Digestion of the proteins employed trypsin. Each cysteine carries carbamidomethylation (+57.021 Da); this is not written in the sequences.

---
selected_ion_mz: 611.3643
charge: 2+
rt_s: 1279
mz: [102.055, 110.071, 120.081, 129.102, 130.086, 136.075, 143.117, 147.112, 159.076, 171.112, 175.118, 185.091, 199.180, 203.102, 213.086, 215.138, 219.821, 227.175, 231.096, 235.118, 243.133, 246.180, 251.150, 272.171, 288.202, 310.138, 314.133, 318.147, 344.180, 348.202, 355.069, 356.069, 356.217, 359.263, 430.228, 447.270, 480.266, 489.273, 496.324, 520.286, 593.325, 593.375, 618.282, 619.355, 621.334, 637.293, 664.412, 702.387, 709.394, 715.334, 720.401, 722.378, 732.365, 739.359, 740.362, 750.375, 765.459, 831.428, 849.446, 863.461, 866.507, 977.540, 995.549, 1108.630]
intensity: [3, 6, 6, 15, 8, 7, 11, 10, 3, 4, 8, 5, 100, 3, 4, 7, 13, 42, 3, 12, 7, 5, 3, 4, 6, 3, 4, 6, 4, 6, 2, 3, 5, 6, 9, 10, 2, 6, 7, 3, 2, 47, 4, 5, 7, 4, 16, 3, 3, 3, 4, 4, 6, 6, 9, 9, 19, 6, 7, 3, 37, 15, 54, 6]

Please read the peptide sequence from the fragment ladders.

Charge 2+ and m/z 611.3643 put the neutral mass of the precursor at 1220.714 Da.

Reading from the C-terminal end, the y series starts at water plus a proton (19.018):
y1 147.112: +128.094 = K
y2 246.180: +99.068 = V
y3 359.263: +113.083 = L/I
y4 496.324: +137.061 = H
y5 593.375: +97.051 = P
y6 664.412: +71.037 = A
y7 765.459: +101.047 = T
y8 866.507: +101.048 = T
y9 995.549: +129.042 = tentatively E
y10 1108.630: +113.081 = L/I
The last y ion falls 113.09 short of MH+, which corresponds to L/I

b series, reading in from the N-terminus, initial value a proton (1.007):
b2 227.175: +226.168 = tentatively L/I + L/I
b3 356.217: +129.042 = tentatively E
b 863.461: +507.244 = unidentified residues
From the final b ion to the full peptide (MH+, water subtracted): 340.25 = unidentified residues

Result: LL[129.042 Da]TTAPHLVK, incomplete where a mass is shown. Each L may be isoleucine.

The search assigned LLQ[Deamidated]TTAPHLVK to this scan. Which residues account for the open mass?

Gap 129.042 -> Q[Deamidated] (129.043)
The whole peptide comes to 1220.713 Da, against 1220.714 measured.

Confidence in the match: 99%
Assigned peaks: 147.112 (y1+), 246.180 (y2+), 359.263 (y3+), 496.324 (y4+), 593.375 (y5+), 664.412 (y6+), 765.459 (y7+), 866.507 (y8+), 995.549 (y9+), 1108.630 (y10+), 227.175 (b2+), 356.217 (b3+), 863.461 (b8+), 129.102 (y1-H2O+), 130.086 (y1-NH3+), 977.540 (y9-H2O+), 489.273 (y9-H2O++), 480.266 (b9-NH3++), 199.180 (a2+), 185.091 (int TT-H2O), 203.102 (int TT), 213.086 (int Q[Deamidated]T-H2O), 215.138 (int LQ[Deamidated]-CO), 231.096 (int Q[Deamidated]T), 235.118 (int PH), 243.133 (int LQ[Deamidated]), 251.150 (int HL), 344.180 (int LQ[Deamidated]T), 348.202 (int PHL), 447.270 (int PHLV), 110.071 (Imm-H)